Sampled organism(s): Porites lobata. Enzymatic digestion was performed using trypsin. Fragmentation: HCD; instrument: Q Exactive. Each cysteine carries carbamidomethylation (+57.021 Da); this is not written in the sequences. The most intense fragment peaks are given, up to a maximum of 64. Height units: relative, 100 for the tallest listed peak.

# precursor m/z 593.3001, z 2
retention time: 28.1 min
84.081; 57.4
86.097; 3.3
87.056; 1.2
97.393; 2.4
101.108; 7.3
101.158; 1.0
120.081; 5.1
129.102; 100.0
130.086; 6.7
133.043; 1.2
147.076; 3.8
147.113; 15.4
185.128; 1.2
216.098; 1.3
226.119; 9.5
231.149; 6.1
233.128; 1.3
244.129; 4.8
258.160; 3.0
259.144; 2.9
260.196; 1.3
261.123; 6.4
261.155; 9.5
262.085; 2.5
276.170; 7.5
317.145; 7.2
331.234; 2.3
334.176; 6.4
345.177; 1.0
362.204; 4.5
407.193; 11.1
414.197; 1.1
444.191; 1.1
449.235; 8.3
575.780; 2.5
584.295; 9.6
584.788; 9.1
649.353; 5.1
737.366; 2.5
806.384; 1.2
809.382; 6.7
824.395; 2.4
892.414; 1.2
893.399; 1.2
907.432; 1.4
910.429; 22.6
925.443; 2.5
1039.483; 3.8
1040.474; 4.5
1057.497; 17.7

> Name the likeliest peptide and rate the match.
KFTCSLSTNK
Conf.: confident, 99%

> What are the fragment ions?
y1+ at 147.113 | y2+ at 261.155 | y3+ at 362.204 | y4+ at 449.235 | y6+ at 649.353 | y7+ at 809.382 | y8+ at 910.429 | y9+ at 1057.497 | b2+ at 276.170 | b6+ at 737.366 | b7+ at 824.395 | b8+ at 925.443 | b9+ at 1039.483 | y1-H2O+ at 129.102 | y1-NH3+ at 130.086 | y2-NH3+ at 244.129 | y3-NH3+ at 345.177 | y8-H2O+ at 892.414 | y8-NH3+ at 893.399 | y9-NH3+ at 1040.474 | b2-H2O+ at 258.160 | b2-NH3+ at 259.144 | b7-H2O+ at 806.384 | b8-H2O+ at 907.432 | a1+ at 101.108 | parent-H2O++ at 584.295 | parent-NH3++ at 584.788 | int TN at 216.098 | int TC at 262.085 | imm K-NH3 at 84.081 | imm L/I at 86.097 | imm N at 87.056 | imm F at 120.081 | imm C(cam) at 133.043